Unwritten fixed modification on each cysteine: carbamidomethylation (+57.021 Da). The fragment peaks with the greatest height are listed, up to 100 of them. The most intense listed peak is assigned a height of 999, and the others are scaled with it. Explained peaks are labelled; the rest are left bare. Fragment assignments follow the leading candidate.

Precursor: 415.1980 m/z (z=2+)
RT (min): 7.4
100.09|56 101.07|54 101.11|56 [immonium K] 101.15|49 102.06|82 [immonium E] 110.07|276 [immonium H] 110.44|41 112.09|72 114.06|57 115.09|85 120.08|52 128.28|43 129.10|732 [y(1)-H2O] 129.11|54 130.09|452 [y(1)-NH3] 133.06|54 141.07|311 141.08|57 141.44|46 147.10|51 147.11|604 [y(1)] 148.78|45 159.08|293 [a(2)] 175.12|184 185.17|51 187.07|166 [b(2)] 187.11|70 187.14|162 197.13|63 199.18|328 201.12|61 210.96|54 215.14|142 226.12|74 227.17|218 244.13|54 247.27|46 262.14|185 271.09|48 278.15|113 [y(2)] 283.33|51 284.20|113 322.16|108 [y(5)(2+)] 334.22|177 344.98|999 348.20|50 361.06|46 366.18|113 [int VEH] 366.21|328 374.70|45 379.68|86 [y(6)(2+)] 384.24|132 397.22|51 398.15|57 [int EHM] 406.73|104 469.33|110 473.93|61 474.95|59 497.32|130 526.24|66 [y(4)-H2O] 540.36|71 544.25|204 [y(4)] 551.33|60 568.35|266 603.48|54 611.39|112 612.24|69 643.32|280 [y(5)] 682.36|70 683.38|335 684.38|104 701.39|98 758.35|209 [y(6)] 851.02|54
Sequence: ADVEHMK
Estimated probability: 98%
Modified residues: none
Chemical formula: C34H56N10O12S
Calculated monoisotopic mass: 828.3800 Da
Precursor error: +1.8 ppm
Explained intensity: 37%
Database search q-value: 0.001
Source protein: Uncharacterized protein (AXG93_903s1110, A0A176VZB9)
Protein positions: 1008-1014
Measured neutral mass: 828.381 Da
Stretches of unproven order: E4-H5

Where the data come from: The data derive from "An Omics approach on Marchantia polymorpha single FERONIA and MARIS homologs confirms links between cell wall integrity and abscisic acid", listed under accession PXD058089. Species: Marchantia polymorpha. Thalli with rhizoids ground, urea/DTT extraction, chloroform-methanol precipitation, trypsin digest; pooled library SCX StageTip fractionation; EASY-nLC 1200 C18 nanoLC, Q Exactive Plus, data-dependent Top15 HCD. Sample conditions: run type: fraction series; material: thallus with rhizoids; pooled conditions: Tak-1, Tak-2, Mpfer-1, Mpmri-1; extract: strong cation exchange fractionation; fraction: SCX fraction 7. Proteins were digested with trypsin. Acquired on Q Exactive Plus with HCD.